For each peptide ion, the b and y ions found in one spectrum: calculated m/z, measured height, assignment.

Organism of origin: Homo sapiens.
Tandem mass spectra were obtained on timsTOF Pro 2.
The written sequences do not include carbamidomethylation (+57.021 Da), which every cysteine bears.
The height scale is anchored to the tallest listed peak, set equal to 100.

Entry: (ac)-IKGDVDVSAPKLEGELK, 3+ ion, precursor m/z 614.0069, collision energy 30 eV
[341.218:20] (b3)
[385.208:8] (b7^2)
[456.245:54] (b4)
[492.790:40] (y9^2)
[536.306:100] (y10^2)
[555.314:10] (b5)
[575.304:57] (y5)
[585.840:57] (y11^2)
[643.354:8] (y12^2)
[670.341:17] (b6)
[692.888:30] (y13^2)
[750.401:30] (y14^2)
[984.572:18] (y9)
[1071.604:42] (y10)
[1170.673:17] (y11)
[1285.700:18] (y12)

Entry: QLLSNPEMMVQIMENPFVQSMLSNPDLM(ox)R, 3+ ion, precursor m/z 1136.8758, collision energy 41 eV
[355.234:91] (b3)
[435.238:70] (y3)
[442.266:12] (b4)
[550.265:100] (y4)
[556.309:74] (b5)
[647.318:43] (y5)
[654.308:15] (y11^2)
[761.361:79] (y6)
[825.903:48] (y14^2)
[848.393:27] (y7)
[913.445:53] (b8)
[961.477:32] (y8)
[1012.966:48] (y17^2)
[1044.485:40] (b9)
[1092.518:36] (y9)
[1133.537:30] (y19^2)
[1143.554:27] (b10)
[1179.550:31] (y10)
[1271.612:12] (b11)
[1307.608:12] (y11)
[1378.633:31] (y23^2)
[1384.696:38] (b12)
[1406.677:73] (y12)
[1515.737:44] (b13)
[1584.239:30] (y27^2)

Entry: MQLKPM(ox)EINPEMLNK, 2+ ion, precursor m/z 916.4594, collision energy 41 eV
[260.106:76] (b2)
[373.190:45] (b3)
[374.240:76] (y3)
[501.285:34] (b4)
[505.280:81] (y4)
[598.338:72] (b5)
[634.323:31] (y5)
[731.376:54] (y6)
[845.419:54] (y7)
[874.416:51] (b7)
[987.500:16] (b8)
[1101.543:36] (b9)
[1327.638:69] (b11)
[1331.633:100] (y11)
[1458.679:79] (b12)
[1459.728:16] (y12)

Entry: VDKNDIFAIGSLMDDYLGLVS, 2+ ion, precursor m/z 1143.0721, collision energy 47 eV
[572.267:82] (b5)
[651.371:45] (y6)
[685.352:50] (b6)
[832.420:39] (b7)
[881.425:43] (y8)
[903.457:23] (b8)
[1012.466:18] (y9)
[1016.541:64] (b9)
[1125.550:100] (y10)
[1160.595:48] (b11)
[1269.603:21] (y12)
[1404.719:79] (b13)
[1634.773:80] (b15)

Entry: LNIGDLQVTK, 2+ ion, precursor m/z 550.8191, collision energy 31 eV
[228.134:14] (b2)
[248.160:61] (y2)
[341.218:13] (b3)
[347.229:36] (y3)
[475.287:34] (y4)
[513.267:26] (b5)
[588.372:34] (y5)
[626.351:24] (b6)
[703.398:24] (y6)
[760.420:100] (y7)
[873.504:45] (y8)
[954.525:7] (b9)
[987.547:17] (y9)

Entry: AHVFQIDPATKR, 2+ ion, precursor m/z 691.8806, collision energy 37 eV
[209.103:69] (b2)
[303.214:6] (y2)
[308.172:67] (b3)
[404.262:10] (y3)
[455.240:20] (b4)
[572.352:100] (y5)
[583.299:22] (b5)
[687.378:31] (y6)
[696.383:11] (b6)
[800.462:6] (y7)
[811.410:35] (b7)
[928.521:16] (y8)
[1075.589:20] (y9)
[1174.658:21] (y10)